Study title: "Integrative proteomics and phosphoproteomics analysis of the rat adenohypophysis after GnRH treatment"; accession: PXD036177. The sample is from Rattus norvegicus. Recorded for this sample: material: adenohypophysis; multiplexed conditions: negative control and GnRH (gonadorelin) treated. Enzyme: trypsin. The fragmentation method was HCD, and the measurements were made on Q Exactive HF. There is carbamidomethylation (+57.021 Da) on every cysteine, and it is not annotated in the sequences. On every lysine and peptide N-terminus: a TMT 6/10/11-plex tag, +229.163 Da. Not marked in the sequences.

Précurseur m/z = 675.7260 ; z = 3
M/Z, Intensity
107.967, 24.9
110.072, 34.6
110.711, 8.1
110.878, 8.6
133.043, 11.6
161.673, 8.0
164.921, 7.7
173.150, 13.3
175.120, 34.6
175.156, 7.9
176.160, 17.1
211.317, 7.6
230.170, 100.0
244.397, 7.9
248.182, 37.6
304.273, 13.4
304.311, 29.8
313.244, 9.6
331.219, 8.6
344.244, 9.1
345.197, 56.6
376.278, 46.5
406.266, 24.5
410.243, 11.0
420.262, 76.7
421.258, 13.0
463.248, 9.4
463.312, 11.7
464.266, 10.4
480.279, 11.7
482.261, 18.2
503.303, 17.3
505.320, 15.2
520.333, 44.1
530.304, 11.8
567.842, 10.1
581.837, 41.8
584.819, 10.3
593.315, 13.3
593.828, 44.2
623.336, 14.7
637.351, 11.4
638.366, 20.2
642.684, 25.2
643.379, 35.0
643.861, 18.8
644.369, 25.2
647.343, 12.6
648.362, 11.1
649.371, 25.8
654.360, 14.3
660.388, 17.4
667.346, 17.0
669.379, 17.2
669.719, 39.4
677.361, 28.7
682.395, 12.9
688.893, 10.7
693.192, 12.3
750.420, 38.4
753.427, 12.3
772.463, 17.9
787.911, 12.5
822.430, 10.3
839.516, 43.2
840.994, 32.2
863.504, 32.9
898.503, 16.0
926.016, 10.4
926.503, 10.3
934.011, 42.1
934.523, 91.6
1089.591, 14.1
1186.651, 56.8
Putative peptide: DHKPPELTEGSK
P(correct): 0.99
Modifications: only the fixed ones
Molecular formula: C81[13C]12H152N19[15N]3O27
Calculated mass: 2024.1511 Da
Precursor error: +2.5 ppm
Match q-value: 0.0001
Stretches of unproven order: P5-E6
Identified fragments: imm(H) (110.07) | intact tag (230.17) | b1 (345.20) | y1 (376.28) | b3^2 (420.26) | y2 (463.31) | b2 (482.26) | y3-17 (503.30) | y3 (520.33) | b6^2 (581.84) | y9-18^2 (584.82) | y9^2 (593.83) | b7^2 (638.37) | y4 (649.37) | p-18^3 (669.72) | b8^2 (688.89) | y5 (750.42) | b9^2 (753.43) | y10^2 (772.46) | b3 (839.52) | y11^2 (840.99) | y6 (863.50) | y8 (1089.59) | y9 (1186.65)